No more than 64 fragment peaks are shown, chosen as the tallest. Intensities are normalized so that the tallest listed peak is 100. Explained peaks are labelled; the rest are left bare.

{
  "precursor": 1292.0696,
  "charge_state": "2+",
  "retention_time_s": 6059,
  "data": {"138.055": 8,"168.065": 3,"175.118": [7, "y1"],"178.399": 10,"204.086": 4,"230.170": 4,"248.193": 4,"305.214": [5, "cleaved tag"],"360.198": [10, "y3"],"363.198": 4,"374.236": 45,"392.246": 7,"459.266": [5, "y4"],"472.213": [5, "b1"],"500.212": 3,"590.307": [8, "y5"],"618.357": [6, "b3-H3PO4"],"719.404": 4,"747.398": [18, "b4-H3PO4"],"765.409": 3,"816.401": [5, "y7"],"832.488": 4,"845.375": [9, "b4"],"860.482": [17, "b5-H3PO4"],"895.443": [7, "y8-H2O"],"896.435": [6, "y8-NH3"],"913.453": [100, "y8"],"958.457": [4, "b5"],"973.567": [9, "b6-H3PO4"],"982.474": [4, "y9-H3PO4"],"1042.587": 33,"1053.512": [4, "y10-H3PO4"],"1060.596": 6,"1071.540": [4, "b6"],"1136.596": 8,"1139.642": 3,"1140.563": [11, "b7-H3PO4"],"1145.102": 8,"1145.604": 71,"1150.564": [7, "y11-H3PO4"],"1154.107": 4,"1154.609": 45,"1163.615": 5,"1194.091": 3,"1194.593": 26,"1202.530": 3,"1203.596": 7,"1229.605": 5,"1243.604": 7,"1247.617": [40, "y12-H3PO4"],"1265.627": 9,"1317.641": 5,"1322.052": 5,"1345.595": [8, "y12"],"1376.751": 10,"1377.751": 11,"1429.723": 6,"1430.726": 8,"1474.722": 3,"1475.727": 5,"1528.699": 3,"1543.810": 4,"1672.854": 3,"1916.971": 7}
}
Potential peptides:
1. [TMTpro]-S[Phospho]PFEIIS[Phospho]PPAS[Phospho]PPEMVGQR (near certain, 98%)
Modifications: a TMTpro tag on the N-terminus, phosphorylation on S1, phosphorylation on S7 and phosphorylation on S11; Molecular formula: C99[13C]7H171N24[15N]2O40P3S; Share of listed intensity explained: 42%; Protein: Microtubule-associated protein 1A (MAP1A, P78559); Position in protein: 1791-1809; Neutral mass: 2582.125 Da

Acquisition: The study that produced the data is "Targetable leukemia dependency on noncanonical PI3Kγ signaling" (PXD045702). Derived from Homo sapiens. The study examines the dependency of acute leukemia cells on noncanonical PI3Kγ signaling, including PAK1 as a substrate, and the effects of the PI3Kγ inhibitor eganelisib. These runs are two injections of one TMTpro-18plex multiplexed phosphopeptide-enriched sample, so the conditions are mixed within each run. Sample details: extract: phosphopeptide enrichment (Fe-NTA). Cleaved with trypsin. The instrument was Orbitrap Fusion Lumos, and the fragmentation method was HCD.